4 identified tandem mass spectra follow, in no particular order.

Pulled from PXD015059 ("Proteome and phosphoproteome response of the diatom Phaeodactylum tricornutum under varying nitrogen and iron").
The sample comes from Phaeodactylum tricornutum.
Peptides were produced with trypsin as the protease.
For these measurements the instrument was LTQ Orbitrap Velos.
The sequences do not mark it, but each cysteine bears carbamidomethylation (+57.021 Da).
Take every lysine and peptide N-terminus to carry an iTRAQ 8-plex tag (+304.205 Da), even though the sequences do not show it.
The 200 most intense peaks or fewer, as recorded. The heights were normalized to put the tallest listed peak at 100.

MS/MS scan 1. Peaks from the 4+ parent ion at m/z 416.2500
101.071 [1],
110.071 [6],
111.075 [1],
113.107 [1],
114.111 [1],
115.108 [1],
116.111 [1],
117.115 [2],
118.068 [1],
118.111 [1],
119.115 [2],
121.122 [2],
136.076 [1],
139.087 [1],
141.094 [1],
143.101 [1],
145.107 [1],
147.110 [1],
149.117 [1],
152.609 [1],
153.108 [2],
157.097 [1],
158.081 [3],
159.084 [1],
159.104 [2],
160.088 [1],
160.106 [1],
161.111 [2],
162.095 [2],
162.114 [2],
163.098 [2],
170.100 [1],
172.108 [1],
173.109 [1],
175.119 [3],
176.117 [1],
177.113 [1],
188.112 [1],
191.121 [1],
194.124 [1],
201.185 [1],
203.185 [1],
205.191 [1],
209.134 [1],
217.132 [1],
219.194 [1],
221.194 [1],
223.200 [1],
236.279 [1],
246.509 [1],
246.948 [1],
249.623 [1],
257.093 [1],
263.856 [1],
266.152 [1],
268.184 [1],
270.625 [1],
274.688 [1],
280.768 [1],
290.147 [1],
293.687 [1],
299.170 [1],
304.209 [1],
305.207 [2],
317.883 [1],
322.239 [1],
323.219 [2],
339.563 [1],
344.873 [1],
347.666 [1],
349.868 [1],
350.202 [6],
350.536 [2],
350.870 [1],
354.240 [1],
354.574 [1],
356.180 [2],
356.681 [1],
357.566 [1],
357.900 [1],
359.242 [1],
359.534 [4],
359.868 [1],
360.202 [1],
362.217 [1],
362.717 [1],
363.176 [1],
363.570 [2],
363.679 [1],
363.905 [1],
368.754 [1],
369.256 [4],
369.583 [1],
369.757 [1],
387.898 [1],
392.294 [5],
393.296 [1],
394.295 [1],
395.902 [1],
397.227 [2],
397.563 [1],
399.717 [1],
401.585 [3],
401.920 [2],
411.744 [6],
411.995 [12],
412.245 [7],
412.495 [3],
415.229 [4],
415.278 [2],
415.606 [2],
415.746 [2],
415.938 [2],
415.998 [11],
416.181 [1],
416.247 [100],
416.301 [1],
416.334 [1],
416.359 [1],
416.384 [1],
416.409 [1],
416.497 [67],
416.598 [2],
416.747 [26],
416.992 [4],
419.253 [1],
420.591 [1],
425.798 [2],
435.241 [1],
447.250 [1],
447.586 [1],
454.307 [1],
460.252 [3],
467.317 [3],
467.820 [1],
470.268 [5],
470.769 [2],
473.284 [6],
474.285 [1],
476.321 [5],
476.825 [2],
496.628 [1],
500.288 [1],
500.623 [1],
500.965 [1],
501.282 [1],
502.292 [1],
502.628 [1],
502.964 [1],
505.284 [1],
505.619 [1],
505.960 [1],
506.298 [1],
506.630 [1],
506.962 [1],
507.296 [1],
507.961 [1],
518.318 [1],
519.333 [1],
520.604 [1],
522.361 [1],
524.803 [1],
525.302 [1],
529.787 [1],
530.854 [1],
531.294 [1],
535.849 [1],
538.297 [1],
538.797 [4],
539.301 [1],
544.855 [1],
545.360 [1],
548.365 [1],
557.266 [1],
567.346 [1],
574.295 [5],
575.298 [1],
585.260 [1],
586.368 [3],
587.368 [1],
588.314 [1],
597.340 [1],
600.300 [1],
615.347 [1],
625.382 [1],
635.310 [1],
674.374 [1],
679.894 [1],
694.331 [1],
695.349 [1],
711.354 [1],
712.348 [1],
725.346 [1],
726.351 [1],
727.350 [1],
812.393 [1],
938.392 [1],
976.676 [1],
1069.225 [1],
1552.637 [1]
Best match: KLTHNGLDR
How sure: secure
Close rivals: -
Molecular formula: C58[13C]14H124N22[15N]2O20
Precursor error: -7.5 ppm
Explained intensity: 21%
Bond coverage: 8 of 8
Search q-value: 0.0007
From protein: Peroxidase domain-containing protein (PHATRDRAFT_bd1645, B7S401)
Precursor neutral mass: 1660.971 Da
Annotation:
* 110.071 = imm H
* 111.075 = imm H+i
* 113.107 = tag reporter
* 114.111 = tag reporter
* 115.108 = tag reporter
* 116.111 = tag reporter
* 117.115 = tag reporter
* 118.111 = tag reporter
* 119.115 = tag reporter
* 121.122 = tag reporter
* 175.119 = y1
* 290.147 = y2
* 347.666 = y6-NH3(2+)
* 356.180 = y6(2+)
* 356.681 = y6(2+)+i
* 363.570 = b4(3+)
* 363.905 = b4(3+)+i
* 369.256 = b1(2+)
* 369.757 = b1(2+)+i
* 401.585 = b5(3+)
* 401.920 = b5(3+)+i
* 411.744 = precursor-H2O(4+)
* 411.995 = precursor-NH3(4+)
* 412.245 = precursor-NH3(4+)+i
* 412.495 = precursor-NH3(4+)+2i
* 420.591 = b6(3+)
* 425.798 = b2(2+)
* 460.252 = y4
* 467.317 = b3-H2O(2+)
* 467.820 = b3-H2O(2+)+i
* 476.321 = b3(2+)
* 476.825 = b3(2+)+i
* 496.628 = b8(3+)
* 535.849 = b4-H2O(2+)
* 544.855 = b4(2+)
* 545.360 = b4(2+)+i
* 557.266 = y5-NH3
* 574.295 = y5
* 575.298 = y5+i
* 694.331 = y6-NH3
* 711.354 = y6
* 812.393 = y7

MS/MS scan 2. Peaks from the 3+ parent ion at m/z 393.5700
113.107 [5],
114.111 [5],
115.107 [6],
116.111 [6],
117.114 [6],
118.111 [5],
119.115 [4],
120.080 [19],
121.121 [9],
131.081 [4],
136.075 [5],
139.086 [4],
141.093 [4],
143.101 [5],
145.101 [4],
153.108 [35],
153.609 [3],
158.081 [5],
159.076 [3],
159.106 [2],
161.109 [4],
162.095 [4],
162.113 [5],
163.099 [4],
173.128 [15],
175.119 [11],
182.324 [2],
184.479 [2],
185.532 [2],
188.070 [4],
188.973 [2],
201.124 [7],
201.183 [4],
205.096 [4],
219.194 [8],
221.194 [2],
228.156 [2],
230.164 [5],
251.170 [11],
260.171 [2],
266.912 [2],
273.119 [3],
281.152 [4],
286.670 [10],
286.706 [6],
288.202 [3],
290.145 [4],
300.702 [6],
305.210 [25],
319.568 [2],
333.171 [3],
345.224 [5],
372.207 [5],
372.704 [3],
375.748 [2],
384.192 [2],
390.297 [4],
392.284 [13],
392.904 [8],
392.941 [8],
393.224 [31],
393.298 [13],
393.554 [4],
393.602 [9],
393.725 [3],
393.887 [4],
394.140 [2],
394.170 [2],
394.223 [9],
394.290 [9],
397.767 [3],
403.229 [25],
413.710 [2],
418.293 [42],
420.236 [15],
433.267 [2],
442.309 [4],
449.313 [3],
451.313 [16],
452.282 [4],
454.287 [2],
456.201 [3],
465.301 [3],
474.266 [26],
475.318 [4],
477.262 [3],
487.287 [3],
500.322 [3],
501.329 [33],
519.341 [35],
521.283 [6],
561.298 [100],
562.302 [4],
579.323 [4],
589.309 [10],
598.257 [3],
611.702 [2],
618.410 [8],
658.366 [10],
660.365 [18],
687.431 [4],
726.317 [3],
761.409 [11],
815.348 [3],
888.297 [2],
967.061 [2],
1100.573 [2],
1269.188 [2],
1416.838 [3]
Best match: ITVSAIDR
How sure: secure
Close rivals: -
Molecular formula: C44[13C]7H91N14[15N]O16
Precursor error: -7.8 ppm
Explained intensity: 50%
Bond coverage: 7 of 7
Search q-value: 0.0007
From protein: Uncharacterized protein (PTTT1_LOCUS48030, A0A8J9X6N0)
Precursor neutral mass: 1177.688 Da
Annotation:
* 113.107 = tag reporter
* 114.111 = tag reporter
* 115.107 = tag reporter
* 116.111 = tag reporter
* 117.114 = tag reporter
* 118.111 = tag reporter
* 119.115 = tag reporter
* 121.121 = tag reporter
* 131.081 = SA-CO internal
* 159.076 = SA internal
* 173.128 = TV-CO internal
* 175.119 = y1
* 201.124 = TV internal
* 273.119 = y2-NH3
* 281.152 = y5(2+)
* 290.145 = y2
* 305.210 = cleaved tag
* 372.207 = y7-H2O(2+)
* 390.297 = a1
* 403.229 = y3
* 418.293 = b1
* 474.266 = y4
* 501.329 = b2-H2O
* 519.341 = b2
* 561.298 = y5
* 562.302 = y5+i
* 618.410 = b3
* 660.365 = y6
* 687.431 = b4-H2O
* 761.409 = y7

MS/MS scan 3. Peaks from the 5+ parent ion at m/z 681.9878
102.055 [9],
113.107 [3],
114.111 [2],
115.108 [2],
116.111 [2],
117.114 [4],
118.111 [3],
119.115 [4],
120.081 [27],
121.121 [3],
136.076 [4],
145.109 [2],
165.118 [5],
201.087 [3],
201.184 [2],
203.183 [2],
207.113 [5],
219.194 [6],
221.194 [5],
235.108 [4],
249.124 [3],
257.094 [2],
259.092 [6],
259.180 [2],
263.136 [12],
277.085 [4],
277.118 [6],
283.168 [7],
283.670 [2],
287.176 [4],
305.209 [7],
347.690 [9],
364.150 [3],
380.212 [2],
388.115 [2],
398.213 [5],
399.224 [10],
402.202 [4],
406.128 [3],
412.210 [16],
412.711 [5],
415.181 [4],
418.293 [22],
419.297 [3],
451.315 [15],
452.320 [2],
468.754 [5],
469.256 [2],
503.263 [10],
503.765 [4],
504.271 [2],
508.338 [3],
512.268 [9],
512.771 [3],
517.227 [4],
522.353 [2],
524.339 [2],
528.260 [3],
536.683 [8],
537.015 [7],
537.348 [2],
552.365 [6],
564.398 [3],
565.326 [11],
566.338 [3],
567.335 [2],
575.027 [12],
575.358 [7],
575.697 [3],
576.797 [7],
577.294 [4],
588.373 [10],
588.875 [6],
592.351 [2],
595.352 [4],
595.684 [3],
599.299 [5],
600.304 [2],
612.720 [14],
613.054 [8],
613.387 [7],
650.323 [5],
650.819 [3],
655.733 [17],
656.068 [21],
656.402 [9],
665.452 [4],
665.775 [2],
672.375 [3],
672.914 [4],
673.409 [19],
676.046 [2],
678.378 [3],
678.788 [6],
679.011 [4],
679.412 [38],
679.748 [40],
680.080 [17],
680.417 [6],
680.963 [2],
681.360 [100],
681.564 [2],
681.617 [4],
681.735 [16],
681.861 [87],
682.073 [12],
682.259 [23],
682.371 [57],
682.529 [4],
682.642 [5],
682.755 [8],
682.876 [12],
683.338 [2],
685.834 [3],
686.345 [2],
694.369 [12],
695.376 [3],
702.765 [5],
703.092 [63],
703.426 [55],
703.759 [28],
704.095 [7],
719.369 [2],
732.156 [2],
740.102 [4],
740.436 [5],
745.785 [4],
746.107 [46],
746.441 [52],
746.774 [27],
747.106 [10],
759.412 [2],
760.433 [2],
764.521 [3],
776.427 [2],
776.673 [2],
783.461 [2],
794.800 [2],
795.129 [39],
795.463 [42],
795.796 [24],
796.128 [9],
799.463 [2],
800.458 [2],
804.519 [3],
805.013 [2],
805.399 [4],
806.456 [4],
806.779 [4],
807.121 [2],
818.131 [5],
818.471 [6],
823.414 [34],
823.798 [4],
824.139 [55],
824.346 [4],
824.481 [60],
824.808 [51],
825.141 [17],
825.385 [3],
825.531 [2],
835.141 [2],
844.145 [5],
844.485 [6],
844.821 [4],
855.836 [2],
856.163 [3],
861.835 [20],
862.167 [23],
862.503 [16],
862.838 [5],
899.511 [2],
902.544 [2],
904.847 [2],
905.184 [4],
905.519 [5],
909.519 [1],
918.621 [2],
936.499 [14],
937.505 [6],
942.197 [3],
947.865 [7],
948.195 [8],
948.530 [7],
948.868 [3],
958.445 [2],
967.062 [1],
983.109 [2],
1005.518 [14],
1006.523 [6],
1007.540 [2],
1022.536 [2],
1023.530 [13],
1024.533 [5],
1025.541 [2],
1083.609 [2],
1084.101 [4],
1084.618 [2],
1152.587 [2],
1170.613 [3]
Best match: IM[Oxidation]EELSFEAAELDKGAILRVDK
How sure: secure
Close rivals: -
Molecular formula: C130[13C]21H253N36[15N]3O46S
Precursor error: +1.0 ppm
Explained intensity: 61%
Bond coverage: 17 of 21
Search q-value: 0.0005
From protein: ATP-dependent protease ATPase subunit HslU (PHATR_41790, B5Y4Z9)
Precursor neutral mass: 3404.903 Da
Annotation:
* 102.055 = imm E
* 113.107 = tag reporter
* 114.111 = tag reporter
* 115.108 = tag reporter
* 116.111 = tag reporter
* 117.114 = tag reporter
* 118.111 = tag reporter
* 119.115 = tag reporter
* 121.121 = tag reporter
* 201.087 = EA internal
* 207.113 = SF-CO internal
* 235.108 = SF internal
* 249.124 = FE-CO internal
* 259.092 = EE internal
* 277.085 = M[Oxidation]E internal
* 277.118 = FE internal
* 305.209 = cleaved tag
* 364.150 = SFE internal
* 388.115 = M[Oxidation]EE-H2O internal
* 406.128 = M[Oxidation]EE internal
* 418.293 = b1
* 419.297 = b1+i
* 451.315 = y1
* 452.320 = y1+i
* 524.339 = y6(2+)
* 536.683 = y9(3+)
* 537.015 = y9(3+)+i
* 537.348 = y9(3+)+2i
* 565.326 = b2
* 566.338 = y2
* 575.027 = y10(3+)
* 575.358 = y10(3+)+i
* 575.697 = y10(3+)+2i
* 588.373 = y8(2+)
* 588.875 = y8(2+)+i
* 612.720 = y11(3+)
* 613.054 = y11(3+)+i
* 613.387 = y11(3+)+2i
* 655.733 = y12(3+)
* 656.068 = y12(3+)+i
* 656.402 = y12(3+)+2i
* 678.378 = precursor-H2O(5+)
* 679.412 = y13(3+)
* 679.748 = y13(3+)+i
* 680.080 = y13(3+)+2i
* 680.417 = y13(3+)+3i
* 694.369 = b3
* 695.376 = b3+i
* 703.092 = y14(3+)
* 703.426 = y14(3+)+i
* 703.759 = y14(3+)+2i
* 704.095 = y14(3+)+3i
* 746.107 = y15(3+)
* 746.441 = y15(3+)+i
* 746.774 = y15(3+)+2i
* 747.106 = y15(3+)+3i
* 759.412 = b4-CH4SO
* 795.129 = y16(3+)
* 795.463 = y16(3+)+i
* 795.796 = y16(3+)+2i
* 796.128 = y16(3+)+3i
* 804.519 = y9(2+)
* 805.399 = b4-H2O
* 823.414 = b4
* 824.139 = y17(3+)
* 824.481 = y17(3+)+i
* 824.808 = y17(3+)+2i
* 825.141 = y17(3+)+3i
* 861.835 = y18(3+)
* 862.167 = y18(3+)+i
* 862.503 = y18(3+)+2i
* 862.838 = y18(3+)+3i
* 904.847 = y19(3+)
* 905.184 = y19(3+)+i
* 905.519 = y19(3+)+2i
* 936.499 = b5
* 937.505 = b5+i
* 947.865 = y20(3+)
* 948.195 = y20(3+)+i
* 948.530 = y20(3+)+2i
* 948.868 = y20(3+)+3i
* 1005.518 = b6-H2O
* 1006.523 = b6-H2O+i
* 1023.530 = b6
* 1024.533 = b6+i
* 1025.541 = b6+2i
* 1152.587 = b7-H2O

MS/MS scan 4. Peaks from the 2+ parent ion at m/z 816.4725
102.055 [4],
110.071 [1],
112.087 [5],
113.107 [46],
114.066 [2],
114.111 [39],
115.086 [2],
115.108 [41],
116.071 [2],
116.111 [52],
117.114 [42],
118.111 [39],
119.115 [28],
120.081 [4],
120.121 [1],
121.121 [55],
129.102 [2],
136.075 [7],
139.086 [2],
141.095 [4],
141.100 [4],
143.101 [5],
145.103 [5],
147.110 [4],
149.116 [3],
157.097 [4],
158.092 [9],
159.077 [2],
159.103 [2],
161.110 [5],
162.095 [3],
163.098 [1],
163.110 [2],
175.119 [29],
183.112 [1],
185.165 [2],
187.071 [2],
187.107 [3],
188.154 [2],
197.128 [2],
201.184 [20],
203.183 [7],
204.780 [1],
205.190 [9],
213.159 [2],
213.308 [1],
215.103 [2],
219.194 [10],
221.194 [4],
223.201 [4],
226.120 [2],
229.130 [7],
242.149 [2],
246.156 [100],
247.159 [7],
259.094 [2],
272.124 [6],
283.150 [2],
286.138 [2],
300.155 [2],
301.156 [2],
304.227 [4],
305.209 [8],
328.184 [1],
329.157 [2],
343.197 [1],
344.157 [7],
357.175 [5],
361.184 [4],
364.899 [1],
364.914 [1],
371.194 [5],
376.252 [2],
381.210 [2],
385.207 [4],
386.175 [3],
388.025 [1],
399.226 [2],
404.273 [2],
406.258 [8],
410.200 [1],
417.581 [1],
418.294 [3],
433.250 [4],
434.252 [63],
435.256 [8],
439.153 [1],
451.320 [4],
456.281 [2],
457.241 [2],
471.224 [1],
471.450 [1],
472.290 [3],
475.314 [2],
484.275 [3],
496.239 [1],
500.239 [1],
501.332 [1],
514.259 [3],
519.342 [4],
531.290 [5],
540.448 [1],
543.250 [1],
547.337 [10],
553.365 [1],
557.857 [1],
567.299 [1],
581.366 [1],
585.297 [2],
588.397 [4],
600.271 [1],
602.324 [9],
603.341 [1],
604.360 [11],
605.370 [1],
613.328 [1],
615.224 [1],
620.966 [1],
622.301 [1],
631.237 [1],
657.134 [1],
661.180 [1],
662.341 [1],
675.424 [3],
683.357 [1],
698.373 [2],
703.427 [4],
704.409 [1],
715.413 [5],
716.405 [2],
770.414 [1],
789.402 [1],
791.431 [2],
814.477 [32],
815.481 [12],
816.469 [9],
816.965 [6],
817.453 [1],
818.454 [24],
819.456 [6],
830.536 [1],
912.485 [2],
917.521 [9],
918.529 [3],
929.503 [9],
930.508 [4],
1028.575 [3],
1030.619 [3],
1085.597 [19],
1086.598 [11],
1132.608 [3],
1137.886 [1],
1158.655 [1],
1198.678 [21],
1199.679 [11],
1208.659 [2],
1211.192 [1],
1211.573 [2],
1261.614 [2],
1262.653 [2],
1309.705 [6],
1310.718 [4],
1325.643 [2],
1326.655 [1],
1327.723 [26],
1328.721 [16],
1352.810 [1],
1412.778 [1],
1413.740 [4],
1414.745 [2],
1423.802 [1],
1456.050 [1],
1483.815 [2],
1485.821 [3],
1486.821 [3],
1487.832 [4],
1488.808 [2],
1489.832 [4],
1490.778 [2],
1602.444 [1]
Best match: EIGVDVIAGLDAR
How sure: secure
Close rivals: -
Molecular formula: C64[13C]7H122N19[15N]O23
Precursor error: +6.6 ppm
Explained intensity: 74%
Bond coverage: 12 of 12
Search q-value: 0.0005
From protein: adenine phosphoribosyltransferase (PHATRDRAFT_6834, B7G7K1)
Precursor neutral mass: 1630.930 Da
Annotation:
* 102.055 = imm E
* 112.087 = imm R-NH3
* 113.107 = tag reporter
* 114.111 = tag reporter
* 115.108 = tag reporter
* 116.111 = tag reporter
* 117.114 = tag reporter
* 118.111 = tag reporter
* 119.115 = tag reporter
* 120.121 = tag reporter
* 121.121 = tag reporter
* 129.102 = GV-CO internal
* 157.097 = GV internal
* 158.092 = y1-NH3
* 159.077 = DA-CO internal
* 175.119 = y1
* 185.165 = VI-CO internal
* 187.071 = DA internal
* 187.107 = VD-CO internal
* 213.159 = VI internal
* 215.103 = VD internal
* 229.130 = y2-NH3
* 242.149 = IAG internal
* 246.156 = y2
* 247.159 = y2+i
* 272.124 = GVD internal
* 286.138 = GLD internal
* 300.155 = LDA internal
* 328.184 = DVI internal
* 344.157 = y3-NH3
* 357.175 = AGLD internal
* 361.184 = y3
* 371.194 = GVDV internal
* 385.207 = IGVD internal
* 399.226 = y8-NH3(2+)
* 406.258 = a1
* 434.252 = b1
* 435.256 = b1+i
* 457.241 = y4-NH3
* 514.259 = y5-NH3
* 519.342 = a2
* 531.290 = y5
* 547.337 = b2
* 585.297 = y6-NH3
* 602.324 = y6
* 604.360 = b3
* 698.373 = y7-NH3
* 703.427 = b4
* 715.413 = y7
* 814.477 = y8
* 815.481 = y8+i
* 816.469 = precursor(2+)
* 816.965 = precursor(2+)+i
* 818.454 = b5
* 819.456 = b5+i
* 912.485 = y9-NH3
* 917.521 = b6
* 918.529 = b6+i
* 929.503 = y9
* 930.508 = y9+i
* 1028.575 = y10
* 1030.619 = b7
* 1085.597 = y11
* 1086.598 = y11+i
* 1158.655 = b9
* 1198.678 = y12
* 1199.679 = y12+i